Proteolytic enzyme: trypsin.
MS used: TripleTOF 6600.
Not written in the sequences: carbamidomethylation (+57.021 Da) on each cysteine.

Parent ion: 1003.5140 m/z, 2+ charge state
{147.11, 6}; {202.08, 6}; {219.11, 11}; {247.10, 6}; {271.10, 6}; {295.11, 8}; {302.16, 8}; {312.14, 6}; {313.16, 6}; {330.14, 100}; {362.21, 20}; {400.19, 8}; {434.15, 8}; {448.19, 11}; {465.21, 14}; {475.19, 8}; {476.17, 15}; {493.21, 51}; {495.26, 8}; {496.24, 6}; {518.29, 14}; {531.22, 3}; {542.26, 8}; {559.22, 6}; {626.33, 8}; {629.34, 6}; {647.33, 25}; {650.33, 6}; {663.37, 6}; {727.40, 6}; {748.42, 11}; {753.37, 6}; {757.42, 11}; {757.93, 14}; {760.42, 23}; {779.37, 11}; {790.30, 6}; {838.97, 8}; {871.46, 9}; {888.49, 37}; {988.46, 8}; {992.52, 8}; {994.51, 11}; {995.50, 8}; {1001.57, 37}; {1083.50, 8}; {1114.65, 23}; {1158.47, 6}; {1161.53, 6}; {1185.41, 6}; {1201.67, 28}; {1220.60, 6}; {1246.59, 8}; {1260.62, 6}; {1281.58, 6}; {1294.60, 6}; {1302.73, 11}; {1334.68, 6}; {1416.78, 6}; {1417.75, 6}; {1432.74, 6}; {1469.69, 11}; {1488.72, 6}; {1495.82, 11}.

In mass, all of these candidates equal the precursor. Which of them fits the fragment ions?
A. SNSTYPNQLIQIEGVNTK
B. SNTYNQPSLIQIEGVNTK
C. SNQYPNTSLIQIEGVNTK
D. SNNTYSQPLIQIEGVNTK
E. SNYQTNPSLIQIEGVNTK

Choose C, SNQYPNTSLIQIEGVNTK. Series b and y, matched ions: 11 for A, 11 for B, 16 for C, 10 for D and 13 for E.

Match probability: 99%
Fragment matches: 202.08 -> b2+, 312.14 -> b3-H2O+, 330.14 -> b3+, 362.21 -> y3+, 465.21 -> a4+, 475.19 -> b4-H2O+, 476.17 -> b4-NH3+, 493.21 -> b4+, 518.29 -> y5+, 647.33 -> y6+, 748.42 -> y14-H2O++, 757.42 -> y14++, 760.42 -> y7+, 871.46 -> y8-NH3+, 888.49 -> y8+, 994.51 -> prec-H2O++, 1001.57 -> y9+, 1114.65 -> y10+, 1201.67 -> y11+, 1246.59 -> b11+, 1302.73 -> y12+, 1416.78 -> y13+, 1488.72 -> b13+, 1495.82 -> y14-H2O+